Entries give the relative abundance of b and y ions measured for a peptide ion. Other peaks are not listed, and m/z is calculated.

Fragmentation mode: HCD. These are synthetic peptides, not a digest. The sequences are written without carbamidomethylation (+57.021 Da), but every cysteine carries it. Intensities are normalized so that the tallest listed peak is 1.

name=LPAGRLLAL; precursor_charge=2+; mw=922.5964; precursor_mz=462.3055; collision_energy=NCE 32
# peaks
mz=132.1019 | y=0.72 | ann=y1
mz=203.1390 | y=0.16 | ann=y2
mz=211.1441 | y=0.17 | ann=b2
mz=304.6976 | y=0.16 | ann=b6^2+
mz=361.2396 | y=0.19 | ann=b7^2+
mz=405.7634 | y=1.00 | ann=y8^2+
mz=608.3879 | y=0.19 | ann=b6
mz=642.4297 | y=0.21 | ann=y6
mz=713.4669 | y=0.84 | ann=y7
mz=792.5090 | y=0.30 | ann=b8
mz=810.5196 | y=0.46 | ann=y8
END

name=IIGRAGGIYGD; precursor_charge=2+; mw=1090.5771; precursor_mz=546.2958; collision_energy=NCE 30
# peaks
mz=134.0448 | y=0.22 | ann=y1
mz=191.0663 | y=0.45 | ann=y2
mz=227.1754 | y=0.13 | ann=b2
mz=313.1927 | y=0.01 | ann=b7^2+
mz=354.1296 | y=0.31 | ann=y3
mz=369.7347 | y=0.03 | ann=b8^2+
mz=440.2980 | y=0.04 | ann=b4
mz=451.2664 | y=0.02 | ann=b9^2+
mz=479.7771 | y=0.02 | ann=b10^2+
mz=511.3351 | y=0.02 | ann=b5
mz=568.3566 | y=0.03 | ann=b6
mz=625.3780 | y=0.18 | ann=b7
mz=738.4621 | y=1.00 | ann=b8
mz=865.4163 | y=0.85 | ann=y9
mz=901.5254 | y=0.45 | ann=b9
mz=958.5469 | y=0.07 | ann=b10
mz=978.5003 | y=0.18 | ann=y10
END

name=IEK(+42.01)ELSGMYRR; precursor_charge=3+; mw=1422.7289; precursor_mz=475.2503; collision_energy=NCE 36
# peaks
mz=175.1190 | y=0.72 | ann=y1
mz=243.1339 | y=0.18 | ann=b2
mz=341.6763 | y=0.06 | ann=y5^2+
mz=385.1923 | y=0.25 | ann=y6^2+
mz=413.2395 | y=0.09 | ann=b3
mz=441.7343 | y=0.43 | ann=y7^2+
mz=506.2556 | y=0.68 | ann=y8^2+
mz=591.3084 | y=0.97 | ann=y9^2+
mz=655.8297 | y=1.00 | ann=y10^2+
mz=769.3774 | y=0.04 | ann=y6
END

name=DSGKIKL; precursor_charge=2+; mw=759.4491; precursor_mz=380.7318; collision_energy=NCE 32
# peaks
mz=132.1019 | y=1.00 | ann=y1
mz=203.0663 | y=0.38 | ann=b2
mz=251.1916 | y=0.04 | ann=y4^2+
mz=260.1969 | y=0.98 | ann=y2
mz=279.7023 | y=0.24 | ann=y5^2+
mz=323.2183 | y=0.85 | ann=y6^2+
mz=373.2809 | y=0.40 | ann=y3
mz=388.1827 | y=0.32 | ann=b4
mz=501.2667 | y=0.55 | ann=b5
mz=501.3759 | y=0.16 | ann=y4
mz=558.3973 | y=0.90 | ann=y5
mz=629.3617 | y=0.12 | ann=b6
mz=645.4294 | y=0.28 | ann=y6
END

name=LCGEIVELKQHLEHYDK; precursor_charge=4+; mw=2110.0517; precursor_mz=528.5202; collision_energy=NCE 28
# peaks
mz=147.1128 | y=0.13 | ann=y1
mz=262.1397 | y=0.08 | ann=y2
mz=274.1220 | y=0.29 | ann=b2
mz=331.1435 | y=0.02 | ann=b3
mz=402.6980 | y=0.04 | ann=y6^2+
mz=425.2031 | y=0.08 | ann=y3
mz=437.5666 | y=0.09 | ann=y10^3+
mz=460.1860 | y=0.18 | ann=b4
mz=471.2274 | y=0.05 | ann=y7^2+
mz=513.6036 | y=0.07 | ann=y12^3+
mz=535.2567 | y=0.05 | ann=y8^2+
mz=551.2983 | y=0.20 | ann=y13^3+
mz=562.2620 | y=0.11 | ann=y4
mz=573.2701 | y=0.09 | ann=b5
mz=594.3124 | y=0.04 | ann=y14^3+
mz=599.3042 | y=0.15 | ann=y9^2+
mz=613.3196 | y=0.87 | ann=y15^3+
mz=654.3425 | y=0.04 | ann=b11^2+
mz=655.6560 | y=0.05 | ann=b16^3+
mz=655.8462 | y=0.26 | ann=y10^2+
mz=666.6631 | y=1.00 | ann=y16^3+
mz=672.3385 | y=0.02 | ann=b6
mz=691.3046 | y=0.13 | ann=y5
mz=720.3675 | y=0.56 | ann=y11^2+
mz=769.9017 | y=0.73 | ann=y12^2+
mz=775.4058 | y=0.01 | ann=b13^2+
mz=801.3811 | y=0.02 | ann=b7
mz=804.3887 | y=0.08 | ann=y6
mz=826.4437 | y=0.42 | ann=y13^2+
mz=890.9650 | y=0.10 | ann=y14^2+
mz=919.4758 | y=0.09 | ann=y15^2+
mz=941.4476 | y=0.07 | ann=y7
mz=1069.5061 | y=0.04 | ann=y8
END

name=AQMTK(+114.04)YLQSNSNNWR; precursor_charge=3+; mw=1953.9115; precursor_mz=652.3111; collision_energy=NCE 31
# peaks
mz=175.1190 | y=0.12 | ann=y1
mz=200.1030 | y=0.82 | ann=b2
mz=331.1435 | y=0.07 | ann=b3
mz=361.1983 | y=0.11 | ann=y2
mz=432.1911 | y=0.04 | ann=b4
mz=475.2412 | y=0.20 | ann=y3
mz=503.2285 | y=0.03 | ann=y8^2+
mz=589.2841 | y=0.16 | ann=y4
mz=640.3086 | y=0.04 | ann=b10^2+
mz=674.3290 | y=0.04 | ann=b5
mz=676.3162 | y=0.37 | ann=y5
mz=762.3711 | y=0.13 | ann=y11^2+
mz=790.3591 | y=0.36 | ann=y6
mz=812.8950 | y=0.12 | ann=y12^2+
mz=837.3923 | y=0.09 | ann=b6
mz=877.3911 | y=1.00 | ann=y7
mz=950.4764 | y=0.07 | ann=b7
mz=1005.4497 | y=0.50 | ann=y8
mz=1118.5337 | y=0.25 | ann=y9
mz=1281.5970 | y=0.20 | ann=y10
END

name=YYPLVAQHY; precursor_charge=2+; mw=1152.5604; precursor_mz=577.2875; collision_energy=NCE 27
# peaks
mz=182.0812 | y=0.01 | ann=y1
mz=319.1401 | y=0.11 | ann=y2
mz=327.1339 | y=0.13 | ann=b2
mz=414.2242 | y=1.00 | ann=y7^2+
mz=424.1867 | y=0.01 | ann=b3
mz=447.1987 | y=0.03 | ann=y3
mz=495.7558 | y=0.04 | ann=y8^2+
mz=518.2358 | y=0.12 | ann=y4
mz=617.3042 | y=0.25 | ann=y5
mz=730.3882 | y=0.09 | ann=y6
mz=827.4410 | y=0.50 | ann=y7
END

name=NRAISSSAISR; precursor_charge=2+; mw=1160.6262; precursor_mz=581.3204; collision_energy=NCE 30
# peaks
mz=175.1190 | y=0.87 | ann=y1
mz=262.1510 | y=0.14 | ann=y2
mz=271.1513 | y=0.40 | ann=b2
mz=342.1884 | y=0.11 | ann=b3
mz=455.2725 | y=0.10 | ann=b4
mz=533.3042 | y=0.12 | ann=y5
mz=620.3362 | y=0.28 | ann=y6
mz=707.3682 | y=0.95 | ann=y7
mz=787.4057 | y=0.53 | ann=b8
mz=820.4523 | y=0.42 | ann=y8
mz=891.4894 | y=1.00 | ann=y9
mz=900.4897 | y=0.53 | ann=b9
mz=987.5218 | y=0.52 | ann=b10
END